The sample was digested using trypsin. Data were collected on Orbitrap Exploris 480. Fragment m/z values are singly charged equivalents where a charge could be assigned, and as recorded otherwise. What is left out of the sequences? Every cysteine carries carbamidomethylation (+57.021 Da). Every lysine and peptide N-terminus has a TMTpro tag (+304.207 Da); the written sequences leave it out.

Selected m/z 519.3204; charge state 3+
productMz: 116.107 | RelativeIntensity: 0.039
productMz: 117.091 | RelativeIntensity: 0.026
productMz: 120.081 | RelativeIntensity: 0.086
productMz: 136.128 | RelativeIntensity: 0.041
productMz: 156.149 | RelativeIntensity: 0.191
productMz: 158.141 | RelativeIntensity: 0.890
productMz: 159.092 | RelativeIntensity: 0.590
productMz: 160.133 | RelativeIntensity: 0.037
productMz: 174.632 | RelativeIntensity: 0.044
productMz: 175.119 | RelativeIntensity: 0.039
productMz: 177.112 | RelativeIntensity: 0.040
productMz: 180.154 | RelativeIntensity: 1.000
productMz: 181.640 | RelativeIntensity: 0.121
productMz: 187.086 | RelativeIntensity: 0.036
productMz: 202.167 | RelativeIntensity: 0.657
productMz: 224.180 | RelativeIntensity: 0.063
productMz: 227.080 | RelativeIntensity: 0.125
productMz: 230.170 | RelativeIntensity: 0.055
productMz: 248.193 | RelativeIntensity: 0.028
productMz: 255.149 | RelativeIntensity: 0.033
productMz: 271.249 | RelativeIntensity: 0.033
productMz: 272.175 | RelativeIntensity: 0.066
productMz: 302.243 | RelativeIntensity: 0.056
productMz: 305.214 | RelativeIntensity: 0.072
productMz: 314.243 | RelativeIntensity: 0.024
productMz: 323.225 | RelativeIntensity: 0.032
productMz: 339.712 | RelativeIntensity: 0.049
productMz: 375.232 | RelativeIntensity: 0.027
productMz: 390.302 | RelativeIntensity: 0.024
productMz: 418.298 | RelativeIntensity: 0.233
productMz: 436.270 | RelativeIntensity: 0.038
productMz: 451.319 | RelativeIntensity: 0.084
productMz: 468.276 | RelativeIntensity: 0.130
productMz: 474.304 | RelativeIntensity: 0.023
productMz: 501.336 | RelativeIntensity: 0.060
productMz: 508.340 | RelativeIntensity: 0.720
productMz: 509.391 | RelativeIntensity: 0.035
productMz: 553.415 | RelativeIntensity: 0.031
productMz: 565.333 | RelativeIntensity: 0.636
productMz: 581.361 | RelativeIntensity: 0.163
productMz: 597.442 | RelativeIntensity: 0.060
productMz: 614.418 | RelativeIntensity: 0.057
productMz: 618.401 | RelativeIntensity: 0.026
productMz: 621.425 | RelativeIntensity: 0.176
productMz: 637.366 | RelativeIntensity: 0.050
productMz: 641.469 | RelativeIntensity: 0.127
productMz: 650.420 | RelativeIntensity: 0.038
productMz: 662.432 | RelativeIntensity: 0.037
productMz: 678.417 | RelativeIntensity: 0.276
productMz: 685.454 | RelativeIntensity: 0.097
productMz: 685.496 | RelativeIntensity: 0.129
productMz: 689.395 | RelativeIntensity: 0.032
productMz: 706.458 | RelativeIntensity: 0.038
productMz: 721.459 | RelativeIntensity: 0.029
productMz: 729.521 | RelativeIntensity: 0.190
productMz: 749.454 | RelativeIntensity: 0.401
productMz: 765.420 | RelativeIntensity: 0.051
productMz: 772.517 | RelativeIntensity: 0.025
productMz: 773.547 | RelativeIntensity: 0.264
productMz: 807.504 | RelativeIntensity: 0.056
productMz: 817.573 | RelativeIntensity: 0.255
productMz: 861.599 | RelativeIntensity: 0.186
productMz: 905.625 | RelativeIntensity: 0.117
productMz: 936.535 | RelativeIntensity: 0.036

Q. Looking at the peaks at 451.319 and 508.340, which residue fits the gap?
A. Measured gap 57.021 versus residue mass 57.021: a match to glycine (G).

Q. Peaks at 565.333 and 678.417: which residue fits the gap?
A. Gap of 113.084 observed, consistent with residue mass 113.084 for leucine or isoleucine (L/I).

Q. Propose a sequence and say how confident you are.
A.
1. LM(+15.99)LAWIGK | 99%

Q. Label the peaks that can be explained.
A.
  451.32 y1
  508.34 y2
  621.43 y3
  807.50 y4
  418.30 b1
  565.33 b2
  678.42 b3
  749.45 b4
  501.34 b2-CH4SO
  614.42 b3-CH4SO
  685.45 b4-CH4SO
  390.30 a1
  650.42 a3
  721.46 a4
  159.09 imm. W
  305.21 cleaved tag

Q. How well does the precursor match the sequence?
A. A theoretical m/z of 519.3224 puts the error at -3.8 ppm.

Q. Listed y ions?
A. y1, y2, y3 and y4.

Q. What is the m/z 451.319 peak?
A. The peak at m/z 451.319 belongs to y1, i.e. the last residue (K), charge 1+.